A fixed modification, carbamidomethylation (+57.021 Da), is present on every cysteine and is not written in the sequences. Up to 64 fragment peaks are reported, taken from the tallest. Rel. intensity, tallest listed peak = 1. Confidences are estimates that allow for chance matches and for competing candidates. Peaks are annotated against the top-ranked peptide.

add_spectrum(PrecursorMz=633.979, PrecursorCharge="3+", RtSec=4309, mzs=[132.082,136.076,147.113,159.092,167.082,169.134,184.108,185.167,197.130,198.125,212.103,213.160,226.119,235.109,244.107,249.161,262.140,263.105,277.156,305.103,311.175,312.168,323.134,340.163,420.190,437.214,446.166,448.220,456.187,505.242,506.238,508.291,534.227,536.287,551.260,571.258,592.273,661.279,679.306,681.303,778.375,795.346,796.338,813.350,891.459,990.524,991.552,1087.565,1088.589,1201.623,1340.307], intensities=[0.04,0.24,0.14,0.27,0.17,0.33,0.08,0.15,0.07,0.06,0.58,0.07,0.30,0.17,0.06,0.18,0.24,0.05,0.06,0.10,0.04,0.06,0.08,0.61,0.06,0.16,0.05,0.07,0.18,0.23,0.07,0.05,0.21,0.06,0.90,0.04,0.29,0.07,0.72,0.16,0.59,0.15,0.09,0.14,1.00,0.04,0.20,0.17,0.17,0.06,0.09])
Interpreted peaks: 147.113 [y1+ +K]; 262.140 [y2+ +D]; 448.220 [y3+ +W]; 505.242 [y4+ +G]; 592.273 [y5+ +S]; 679.306 [y6+ +S]; 778.375 [y7+ +V]; 891.459 [y8+ +I]; 990.524 [y9+ +V]; 1201.623 [y11+ +NP]; 263.105 [b2+ +[Formyl]-FS]; 571.258 [b5+ +PNP]; 813.350 [b7+ +QN]; 456.187 [b4-H2O+]; 681.303 [b6-H2O+]; 795.346 [b7-H2O+]; 235.109 [a2+]; 169.134 [int(PV-CO)]; 184.108 [int(PN-CO)]; 185.167 [int(VI-CO)]; 197.130 [int(PV)]; 198.125 [int(PQ-CO)]; 212.103 [int(PN)]; 213.160 [int(VI)]; 226.119 [int(PQ)]; 244.107 [int(GW)]; 311.175 [int(NPV)]; 340.163 [int(NPQ)]; 437.214 [int(PNPQ)]; 446.166 [int(SGWD)]; 536.287 [int(PQNPV)]; 551.260 [int(PNPQN)]; 159.092 [W immonium]
Possible identities:
#1 [Formyl]-FSPNPQNPVIVSSGWDK 45%
#2 FS[Formyl]PNPQNPVIVSSGWDK 25%
#3 another sequence or form 30%
Too few site-determining ions to place the modification firmly.
Observed mass: 1898.915 Da

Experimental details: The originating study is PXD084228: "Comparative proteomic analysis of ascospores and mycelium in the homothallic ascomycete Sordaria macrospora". The biological material was derived from Sordaria macrospora. Recorded for this sample: genotype: wild type; medium: SWG medium. The digestion used trypsin. MS/MS on Q Exactive HF, fragmentation by HCD.